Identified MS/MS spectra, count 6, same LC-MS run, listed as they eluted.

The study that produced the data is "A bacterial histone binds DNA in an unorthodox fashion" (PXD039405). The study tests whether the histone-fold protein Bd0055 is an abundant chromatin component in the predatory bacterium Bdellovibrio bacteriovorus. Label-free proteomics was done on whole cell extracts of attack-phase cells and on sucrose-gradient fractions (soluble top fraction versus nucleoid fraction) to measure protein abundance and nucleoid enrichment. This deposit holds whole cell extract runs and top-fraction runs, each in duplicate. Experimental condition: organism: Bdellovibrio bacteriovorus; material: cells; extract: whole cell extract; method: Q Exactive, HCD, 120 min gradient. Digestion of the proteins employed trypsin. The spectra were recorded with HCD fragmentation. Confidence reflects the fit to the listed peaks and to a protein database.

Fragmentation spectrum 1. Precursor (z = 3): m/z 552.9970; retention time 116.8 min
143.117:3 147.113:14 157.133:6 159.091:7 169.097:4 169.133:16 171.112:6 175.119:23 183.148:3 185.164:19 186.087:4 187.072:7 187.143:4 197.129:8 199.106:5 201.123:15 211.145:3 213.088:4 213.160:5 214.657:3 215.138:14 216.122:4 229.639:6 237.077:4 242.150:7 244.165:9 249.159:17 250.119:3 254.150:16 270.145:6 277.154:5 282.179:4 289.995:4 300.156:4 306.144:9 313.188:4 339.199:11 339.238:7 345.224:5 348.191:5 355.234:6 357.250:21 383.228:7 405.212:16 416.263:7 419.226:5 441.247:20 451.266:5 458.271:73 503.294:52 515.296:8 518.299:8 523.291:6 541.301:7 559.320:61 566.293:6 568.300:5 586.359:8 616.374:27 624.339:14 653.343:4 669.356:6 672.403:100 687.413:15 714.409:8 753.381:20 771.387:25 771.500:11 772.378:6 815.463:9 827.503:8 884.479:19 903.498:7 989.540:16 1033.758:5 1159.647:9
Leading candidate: IYAAVIAQIQTQPLK - 90%
Mods: none
Bonds covered: 10 of 14
Protein match: Long-chain fatty-acid-CoA ligase (Bd3149, Q6MIK6)
Residues: 277-291
Observed mass: 1655.969 Da
What each peak is:
357.250,y3
249.159,a2
147.113,y1
714.409,y6
515.296,y14+++
586.359,y5
827.503,y7
518.299,b5
339.238,y3-H2O
419.226,b4
348.191,b3
277.154,b2
Likely interfering peptide: EGIPVGISSGAAISAGLR (3+), giving y1 175.119, b2 187.072, b3 300.156, y3 345.224, y4 416.263, y5 503.294, y6 616.374, y7 687.413, y11 989.540, y13 1159.647

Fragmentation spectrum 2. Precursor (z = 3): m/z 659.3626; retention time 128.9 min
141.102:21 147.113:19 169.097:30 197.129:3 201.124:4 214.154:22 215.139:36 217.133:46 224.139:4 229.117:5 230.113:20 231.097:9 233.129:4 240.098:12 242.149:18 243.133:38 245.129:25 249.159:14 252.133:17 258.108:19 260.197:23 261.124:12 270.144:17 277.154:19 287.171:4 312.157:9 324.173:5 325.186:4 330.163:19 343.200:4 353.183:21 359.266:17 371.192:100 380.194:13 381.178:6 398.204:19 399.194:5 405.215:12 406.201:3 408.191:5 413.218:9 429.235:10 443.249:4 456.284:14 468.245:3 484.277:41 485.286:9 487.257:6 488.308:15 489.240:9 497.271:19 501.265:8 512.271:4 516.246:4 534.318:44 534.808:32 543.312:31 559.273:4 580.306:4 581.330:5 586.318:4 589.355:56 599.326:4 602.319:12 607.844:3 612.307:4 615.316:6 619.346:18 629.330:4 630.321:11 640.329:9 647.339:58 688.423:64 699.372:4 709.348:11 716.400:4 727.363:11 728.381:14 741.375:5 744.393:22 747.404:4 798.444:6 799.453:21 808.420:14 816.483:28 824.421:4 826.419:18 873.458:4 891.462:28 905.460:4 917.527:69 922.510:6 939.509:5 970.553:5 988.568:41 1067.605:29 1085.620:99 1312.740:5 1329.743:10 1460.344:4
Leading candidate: LEQIYPFPATQVTEVLK - 99%
Mods: none
Bonds covered: 15 of 16
Protein match: oxoglutarate dehydrogenase (succinyl-transferring) (B9G79_05650, A0A1Z3N6K0)
Residues: 811-827
Observed mass: 1975.066 Da
What each peak is:
371.192,b3
1085.620,y10
917.527,y8
688.423,y6
647.339,b5
589.355,y5
217.133,internal-PF-CO
484.277,b4
988.568,y9
243.133,b2
215.139,a2
543.312,y10++
169.097,internal-PA
1067.605,y10-H2O
891.462,b7
816.483,y7
245.129,internal-PF
260.197,y2
744.393,b6
214.154,internal-QI-CO
353.183,b3-H2O
141.102,internal-PA-CO
799.453,y7-NH3
230.113,internal-TQ
398.204,internal-PATQ
277.154,internal-IY
258.108,internal-EQ
497.271,internal-PATQV
147.113,y1
619.346,a5
242.149,internal-QI
252.133,internal-PAT-H2O
359.266,y3
270.144,internal-PAT
488.308,y4
249.159,internal-IY-CO
456.284,a4
405.215,internal-QIY
261.124,internal-YP
240.098,internal-EQ-H2O
727.363,b6-NH3
1329.743,y12
429.235,internal-VTEV
231.097,internal-TE
413.218,internal-PFPA
970.553,y9-H2O
408.191,internal-YPF
229.117,internal-EV
716.400,a6
233.129,internal-YP-CO
443.249,internal-TEVL
629.330,b5-H2O
201.124,internal-VT
343.200,a3
873.458,b7-H2O
607.844,y11-H2O++

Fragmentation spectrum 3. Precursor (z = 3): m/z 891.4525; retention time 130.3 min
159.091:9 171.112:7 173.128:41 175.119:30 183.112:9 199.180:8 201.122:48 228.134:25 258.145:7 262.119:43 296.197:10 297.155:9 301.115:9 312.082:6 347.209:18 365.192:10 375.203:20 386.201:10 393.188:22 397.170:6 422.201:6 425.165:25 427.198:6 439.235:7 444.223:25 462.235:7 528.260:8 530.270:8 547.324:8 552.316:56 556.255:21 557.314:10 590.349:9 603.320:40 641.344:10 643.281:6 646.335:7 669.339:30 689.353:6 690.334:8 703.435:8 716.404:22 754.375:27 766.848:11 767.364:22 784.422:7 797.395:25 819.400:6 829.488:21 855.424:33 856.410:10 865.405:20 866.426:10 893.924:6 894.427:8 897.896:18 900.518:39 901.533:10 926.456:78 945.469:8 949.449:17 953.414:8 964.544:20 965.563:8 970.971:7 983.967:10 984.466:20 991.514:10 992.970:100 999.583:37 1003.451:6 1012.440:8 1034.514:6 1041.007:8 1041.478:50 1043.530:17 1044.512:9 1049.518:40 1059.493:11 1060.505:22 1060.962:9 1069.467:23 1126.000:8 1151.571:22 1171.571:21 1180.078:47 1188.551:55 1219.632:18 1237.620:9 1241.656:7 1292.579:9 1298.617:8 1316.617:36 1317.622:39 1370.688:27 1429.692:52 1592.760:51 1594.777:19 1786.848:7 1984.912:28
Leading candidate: LSIGGFLPTGHYLQFDATSDLYTR - 99%
Mods: none
Bonds covered: 18 of 23
Protein match: Uncharacterized protein (B9G79_02270, A0A1Z3N4S6)
Residues: 123-146
Observed mass: 2671.336 Da
What each peak is:
992.970,y17++
926.456,y8
552.316,y4
1188.551,y10
1429.692,y12
1592.760,y13
1041.478,y9
201.122,b2
1180.078,y21++
262.119,internal-GGF
173.128,a2
1049.518,y18++
1317.622,y11 isotope
1316.617,y11
855.424,y7
669.339,internal-PTGHYL
175.119,y1
1984.912,y17
754.375,y6
228.134,internal-IGG
393.188,internal-PTGH
1151.571,y20++
556.255,internal-PTGHY
1171.571,y21-NH3++
984.466,y17-NH3++
375.203,internal-IGGF
865.405,y14++
983.967,y17-H2O++
856.410,y14-H2O++
557.314,b6-H2O
296.197,b3-H2O
183.112,b2-H2O
1041.007,y18-NH3++
1298.617,y11-H2O
894.427,y15++ isotope
258.145,internal-SIG
171.112,internal-IG
1786.848,y15
439.235,y3
893.924,y15++
422.201,y3-NH3

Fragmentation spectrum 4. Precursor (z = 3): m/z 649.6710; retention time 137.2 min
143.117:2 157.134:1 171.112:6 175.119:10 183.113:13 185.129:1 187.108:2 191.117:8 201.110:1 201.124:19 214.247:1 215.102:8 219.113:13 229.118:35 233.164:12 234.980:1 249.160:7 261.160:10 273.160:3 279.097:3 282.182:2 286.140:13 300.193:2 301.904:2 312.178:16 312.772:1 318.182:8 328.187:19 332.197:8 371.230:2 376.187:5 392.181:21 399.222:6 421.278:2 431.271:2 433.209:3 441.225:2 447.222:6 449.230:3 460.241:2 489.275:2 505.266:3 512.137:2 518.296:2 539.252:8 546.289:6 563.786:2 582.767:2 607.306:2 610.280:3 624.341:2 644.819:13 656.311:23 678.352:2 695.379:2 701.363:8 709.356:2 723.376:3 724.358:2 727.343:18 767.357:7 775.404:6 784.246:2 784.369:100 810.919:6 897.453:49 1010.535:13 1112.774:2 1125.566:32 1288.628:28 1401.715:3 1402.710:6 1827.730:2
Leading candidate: LDVAFLYDLLGASQEHR - 99%
Mods: none
Bonds covered: 14 of 16
Observed mass: 1945.991 Da
What each peak is:
784.369,y7
897.453,y8
229.118,b2
1125.566,y10
1288.628,y11
656.311,y5
392.181,internal-LYD
201.124,a2
328.187,b3
727.343,y6
312.178,y2
286.140,internal-DVA
219.113,internal-AF
1010.535,y9
644.819,y11++
233.164,internal-FL-CO
261.160,internal-FL
175.119,y1
332.197,internal-AFL
215.102,internal-DV
701.363,y12++
539.252,internal-FLYD
191.117,internal-AF-CO
318.182,internal-VAF
399.222,b4
171.112,internal-VA
546.289,b5
505.266,internal-LYDL
279.097,internal-YD
1401.715,y12
449.230,y8++
433.209,internal-DVAF
300.193,a3
371.230,a4
441.225,y3
518.296,a5
187.108,internal-DV-CO
143.117,internal-VA-CO

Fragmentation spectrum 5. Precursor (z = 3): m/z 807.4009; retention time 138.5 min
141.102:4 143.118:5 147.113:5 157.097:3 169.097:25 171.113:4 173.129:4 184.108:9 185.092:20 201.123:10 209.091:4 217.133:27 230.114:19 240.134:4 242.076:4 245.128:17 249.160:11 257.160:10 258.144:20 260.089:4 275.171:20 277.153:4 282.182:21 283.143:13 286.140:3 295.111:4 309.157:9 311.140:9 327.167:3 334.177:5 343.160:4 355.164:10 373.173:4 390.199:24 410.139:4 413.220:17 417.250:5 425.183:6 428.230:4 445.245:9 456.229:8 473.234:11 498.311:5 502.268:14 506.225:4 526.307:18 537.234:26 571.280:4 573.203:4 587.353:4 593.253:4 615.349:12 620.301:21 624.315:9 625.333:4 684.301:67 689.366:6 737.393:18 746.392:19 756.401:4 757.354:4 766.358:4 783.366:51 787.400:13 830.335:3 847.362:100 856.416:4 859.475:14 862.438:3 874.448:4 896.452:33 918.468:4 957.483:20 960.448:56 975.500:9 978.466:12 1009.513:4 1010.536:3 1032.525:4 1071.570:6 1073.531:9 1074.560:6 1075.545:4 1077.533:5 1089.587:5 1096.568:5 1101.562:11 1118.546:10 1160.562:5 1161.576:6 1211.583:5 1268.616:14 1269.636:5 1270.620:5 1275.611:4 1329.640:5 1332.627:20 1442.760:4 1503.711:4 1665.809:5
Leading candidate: GATPFPAIYGIGDSLIYFM(ox)DQK - 99%
Mods: oxidation on M19
Bonds covered: 15 of 21
Protein match: 4-hydroxyphenylpyruvate dioxygenase (B9G79_01780, A0A1Z3N4I5)
Residues: 112-133
Observed mass: 2419.181 Da
What each peak is:
847.362,y6
684.301,y5
960.448,y7
783.366,y6-CH4SO
896.452,y7-CH4SO
217.133,internal-PF-CO
537.234,y4
169.097,internal-PA
390.199,y3
282.182,internal-PAI
620.301,y5-CH4SO
275.171,y2
1332.627,y11
957.483,b10-H2O
258.144,y2-NH3
230.114,b3
737.393,b8-H2O
413.220,internal-PFPA
245.128,internal-PF
502.268,internal-PAIYG
1268.616,y11-CH4SO
283.143,internal-YF-CO
615.349,internal-PAIYGI
249.160,internal-IY-CO
473.234,y4-CH4SO
201.123,internal-SL
257.160,y2-H2O
311.140,internal-YF
1073.531,y8
624.315,b7-H2O
445.245,internal-PAIY
309.157,b4-H2O
975.500,b10
456.229,b5-H2O
689.366,internal-PFPAIY
147.113,y1
143.118,internal-GI-CO
334.177,internal-IYG
1096.568,y9-CH4SO
1329.640,b14-H2O
1160.562,y9
260.089,internal-GDS
141.102,internal-PA-CO
171.113,internal-GI
573.203,internal-YFM(ox)D
277.153,internal-IY
173.129,internal-SL-CO
918.468,b9
571.280,b6
295.111,internal-FM(ox)
343.160,internal-GIGD
373.173,y3-NH3
410.139,internal-FM(ox)D
242.076,internal-GDS-H2O
830.335,y6-NH3
286.140,internal-IGD
327.167,b4

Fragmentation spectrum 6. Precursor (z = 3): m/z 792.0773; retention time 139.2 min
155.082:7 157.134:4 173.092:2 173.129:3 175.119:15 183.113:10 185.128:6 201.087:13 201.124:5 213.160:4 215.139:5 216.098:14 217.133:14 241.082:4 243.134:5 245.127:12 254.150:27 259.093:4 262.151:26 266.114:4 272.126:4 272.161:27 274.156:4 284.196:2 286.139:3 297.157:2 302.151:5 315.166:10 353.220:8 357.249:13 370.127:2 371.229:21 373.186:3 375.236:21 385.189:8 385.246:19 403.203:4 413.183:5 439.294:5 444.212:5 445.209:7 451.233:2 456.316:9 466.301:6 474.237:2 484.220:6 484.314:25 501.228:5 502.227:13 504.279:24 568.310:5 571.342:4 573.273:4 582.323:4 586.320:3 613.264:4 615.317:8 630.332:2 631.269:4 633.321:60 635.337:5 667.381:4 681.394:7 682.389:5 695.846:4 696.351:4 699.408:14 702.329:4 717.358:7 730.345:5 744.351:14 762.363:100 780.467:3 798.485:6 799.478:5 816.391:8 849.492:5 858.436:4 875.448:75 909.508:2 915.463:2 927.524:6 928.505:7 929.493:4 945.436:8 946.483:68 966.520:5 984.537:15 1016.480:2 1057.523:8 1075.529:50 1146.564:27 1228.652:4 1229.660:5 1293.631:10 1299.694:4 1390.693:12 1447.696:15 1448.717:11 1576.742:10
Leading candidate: LSALVSQVEGPFAEALEEELSR - 99%
Mods: none
Bonds covered: 20 of 21
Protein match: Transcription elongation factor GreAB (B9G79_16805, A0A1Z3NCE6)
Residues: 19-40
Observed mass: 2373.210 Da
What each peak is:
762.363,y6
875.448,y7
946.483,y8
633.321,y5
1075.529,y9
1146.564,y10
272.161,b3
254.150,b3-H2O
262.151,y2
484.314,b5
504.279,y4
375.236,y3
371.229,internal-SALV
385.246,b4
984.537,b10
1447.696,y13
175.119,y1
216.098,internal-SQ
744.351,y6-H2O
699.408,b7
201.087,internal-AE
357.249,a4
1390.693,y12
245.127,y2-NH3
183.113,b2-H2O
1293.631,y11
1576.742,y14
315.166,internal-VSQ
456.316,a5
615.317,y5-H2O
1057.523,y9-H2O
155.082,internal-GP
681.394,b7-H2O
445.209,internal-PFAE
466.301,b5-H2O
927.524,b9
185.128,internal-AL
966.520,b10-H2O
201.124,b2
215.139,internal-LE-CO
1229.660,b12 isotope
243.134,internal-LE
444.212,internal-SQVE
302.151,internal-GPF
157.134,internal-AL-CO
259.093,internal-EE
272.126,internal-AEA
696.351,y12++ isotope
213.160,internal-LV
1228.652,b12
241.082,internal-EE-H2O
695.846,y12++
1299.694,b13
571.342,b6
373.186,internal-GPFA
286.139,internal-VEG
173.129,a2
780.467,b8-H2O
284.196,internal-ALV
909.508,b9-H2O
297.157,internal-VSQ-H2O
173.092,internal-AE-CO